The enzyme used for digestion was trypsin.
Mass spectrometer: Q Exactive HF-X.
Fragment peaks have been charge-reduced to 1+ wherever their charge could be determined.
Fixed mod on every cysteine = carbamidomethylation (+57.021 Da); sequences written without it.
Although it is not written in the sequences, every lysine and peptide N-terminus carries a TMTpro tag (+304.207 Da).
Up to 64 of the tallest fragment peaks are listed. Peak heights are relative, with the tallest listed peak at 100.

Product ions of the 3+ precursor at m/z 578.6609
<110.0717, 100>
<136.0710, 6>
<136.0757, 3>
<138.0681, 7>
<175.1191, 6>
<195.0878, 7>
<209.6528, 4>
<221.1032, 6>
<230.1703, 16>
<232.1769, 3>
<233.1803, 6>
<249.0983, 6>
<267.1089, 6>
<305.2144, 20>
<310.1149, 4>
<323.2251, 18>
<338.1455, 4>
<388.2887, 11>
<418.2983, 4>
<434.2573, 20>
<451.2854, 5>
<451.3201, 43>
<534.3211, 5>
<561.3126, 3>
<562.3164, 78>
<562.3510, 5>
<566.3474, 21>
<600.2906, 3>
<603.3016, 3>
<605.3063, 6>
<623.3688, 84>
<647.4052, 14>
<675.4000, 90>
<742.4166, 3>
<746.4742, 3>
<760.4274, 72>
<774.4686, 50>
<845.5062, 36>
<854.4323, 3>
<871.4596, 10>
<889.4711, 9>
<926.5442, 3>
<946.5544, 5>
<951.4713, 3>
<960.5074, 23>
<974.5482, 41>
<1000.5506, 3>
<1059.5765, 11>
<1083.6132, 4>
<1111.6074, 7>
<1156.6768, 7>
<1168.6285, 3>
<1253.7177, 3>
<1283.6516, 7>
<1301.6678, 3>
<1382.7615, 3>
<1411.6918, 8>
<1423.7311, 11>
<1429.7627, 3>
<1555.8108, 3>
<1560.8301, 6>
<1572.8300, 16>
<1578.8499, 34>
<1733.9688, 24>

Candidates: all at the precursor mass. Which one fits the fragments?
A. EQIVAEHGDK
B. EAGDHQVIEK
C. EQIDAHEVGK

Select A (EQIVAEHGDK). Counting the matched b and y ions gives 16 for A, 4 for B and 6 for C.

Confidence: 0.99
Identified fragments: 110.0717 = imm(H), 195.0878 = internal HG, 249.0983 = internal EH-H2O, 267.1089 = internal EH, 305.2144 = cleaved tag, 310.1149 = internal HGD, 338.1455 = internal AEH, 434.2573 = b1, 451.3201 = y1, 534.3211 = a2, 562.3164 = b2, 566.3474 = y2, 623.3688 = y3, 647.4052 = a3, 675.4000 = b3, 742.4166 = y4-H2O, 746.4742 = a4, 760.4274 = y4, 774.4686 = b4, 845.5062 = b5, 871.4596 = y5-H2O, 889.4711 = y5, 946.5544 = a6, 960.5074 = y6, 974.5482 = b6, 1059.5765 = y7, 1083.6132 = a7, 1111.6074 = b7, 1168.6285 = b8, 1283.6516 = b9, 1733.9688 = prec